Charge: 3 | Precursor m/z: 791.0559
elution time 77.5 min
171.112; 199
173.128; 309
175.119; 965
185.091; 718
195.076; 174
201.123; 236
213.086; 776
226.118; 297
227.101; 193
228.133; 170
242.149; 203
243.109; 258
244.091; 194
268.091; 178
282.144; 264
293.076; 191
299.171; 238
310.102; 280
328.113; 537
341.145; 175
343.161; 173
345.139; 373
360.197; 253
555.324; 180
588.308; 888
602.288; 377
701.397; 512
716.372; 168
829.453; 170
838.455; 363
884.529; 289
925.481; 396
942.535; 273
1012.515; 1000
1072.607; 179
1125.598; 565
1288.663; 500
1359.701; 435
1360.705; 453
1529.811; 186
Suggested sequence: DPDQTDGLGLAYLSSHIANVER 0.99
Chemical formula: C101H159N29O37
Theoretical neutral mass: 2370.1452 Da
Precursor error: +0.3 ppm
Intensity explained: 77%
Bond coverage: 12 of 21
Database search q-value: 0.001
From protein: Gelsolin (GSN, A0A6I9I8Z0)
Neutral mass: 2370.146 Da
Order not fixed by the main ion series: D1-P2, Q4-L8, G9-L10, A18-E21
What each peak is: 175.119 = y1; 588.308 = y5; 701.397 = y6; 838.455 = y7; 925.481 = y8; 1012.515 = y9; 1125.598 = y10; 1288.663 = y11; 1359.701 = y12; 1529.811 = y14; 213.086 = b2; 328.113 = b3; 195.076 = b2-H2O; 310.102 = b3-H2O; 185.091 = a2; 171.112 = GL internal; 173.128 = LS-CO internal; 201.123 = LS internal; 228.133 = GLG internal; 242.149 = GLA internal; 244.091 = DQ internal; 299.171 = IAN internal; 341.145 = PDQ internal; 343.161 = NVE internal; 345.139 = DQT internal; 1360.705 = y12 isotope

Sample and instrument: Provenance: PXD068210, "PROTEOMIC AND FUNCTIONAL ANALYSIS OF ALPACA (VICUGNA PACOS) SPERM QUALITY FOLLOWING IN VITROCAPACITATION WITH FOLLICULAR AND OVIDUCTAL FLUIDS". Taxonomy: Vicugna pacos. The study asks how follicular fluid and oviductal fluid from the peri-ovulatory female tract shape alpaca sperm capacitation. Pooled sperm were incubated in Fert-TALP alone or with 20% follicular or oviductal fluid, and sperm function and proteomes were compared. The fluids themselves were also profiled. The runs here are duplicate injections of pooled follicular fluid. The sample: material: follicular fluid; time: preovulatory (7-9 mm follicles). Enzymatic digestion was performed using trypsin. Spectra from Q Exactive, fragmentation method HCD.